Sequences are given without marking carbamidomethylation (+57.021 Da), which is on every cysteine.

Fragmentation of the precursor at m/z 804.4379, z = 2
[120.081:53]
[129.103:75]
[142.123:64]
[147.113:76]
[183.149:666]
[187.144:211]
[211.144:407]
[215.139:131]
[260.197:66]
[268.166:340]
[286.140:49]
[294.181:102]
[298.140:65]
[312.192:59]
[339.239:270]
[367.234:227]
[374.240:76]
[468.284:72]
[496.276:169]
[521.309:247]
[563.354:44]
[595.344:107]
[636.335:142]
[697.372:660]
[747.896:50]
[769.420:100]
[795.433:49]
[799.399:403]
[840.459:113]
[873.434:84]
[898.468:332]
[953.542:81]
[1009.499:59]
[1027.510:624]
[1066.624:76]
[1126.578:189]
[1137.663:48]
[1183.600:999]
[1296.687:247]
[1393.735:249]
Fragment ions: 120.081 is F immonium | 129.103 is y1-H2O | 147.113 is y1 | 183.149 is internal PL-CO | 187.144 is a2 | 211.144 is internal PL | 215.139 is b2 | 260.197 is y2 | 268.166 is internal PLG | 294.181 is b3-H2O | 312.192 is b3 | 367.234 is internal PLGV | 374.240 is y3 | 496.276 is internal PLGVE | 521.309 is y4 | 563.354 is b6-H2O | 595.344 is internal PLGVEV | 636.335 is y5 | 697.372 is y12^2+ | 747.896 is y13^2+ | 795.433 is prec-H2O^2+ | 799.399 is y6 | 898.468 is y7 | 1009.499 is y8-H2O | 1027.510 is y8 | 1126.578 is y9 | 1183.600 is y10 | 1296.687 is y11 | 1393.735 is y12
Sequence: LTPLGVEVYDFNLK
Confidence: very high, 99%
PTMs: none
Molecular formula: C76H118N16O22
Calculated mass: 1606.8607 Da
Mass error: +0.4 ppm
Explained intensity: 87%
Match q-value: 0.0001
Protein match: Glutamine--fructose-6-phosphate aminotransferase [isomerizing] (glmS, P72720)
Location: 222-235
Residues whose order the peaks leave open: none
Probable second peptide in the scan: VGEWALLAPESIAPR [z=2] - 286.140 is b3 | 769.420 is b7 | 840.459 is b8 | 953.542 is y9 | 1066.624 is y10 | 1137.663 is y11

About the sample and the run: The sample was prepared from Synechocystis sp. PCC 6803 substr. GT-I. Conditions of this sample: strain: PCC 6803 substrain GT-I; material: cells; medium: BG-11; setting: turbidostat photobioreactor, artificial day-night light regime, 7% CO2. Digestion enzyme: trypsin. Instrument: Q Exactive HF; fragmentation: HCD.